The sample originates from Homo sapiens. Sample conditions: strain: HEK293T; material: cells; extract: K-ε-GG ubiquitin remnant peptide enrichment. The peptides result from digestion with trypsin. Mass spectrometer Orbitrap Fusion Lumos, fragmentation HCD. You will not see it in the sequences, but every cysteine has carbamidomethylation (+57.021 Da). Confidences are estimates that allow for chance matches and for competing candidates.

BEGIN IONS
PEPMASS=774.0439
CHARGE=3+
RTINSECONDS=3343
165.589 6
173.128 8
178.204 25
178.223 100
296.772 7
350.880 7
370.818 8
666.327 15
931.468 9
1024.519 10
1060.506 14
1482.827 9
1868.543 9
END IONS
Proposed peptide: TVEEEDQIFLDGQENK[+114.0429]RR
Assignment confidence: 60%
Assigned peaks: 173.13 is a2, 931.47 is y14++, 1060.51 is y16++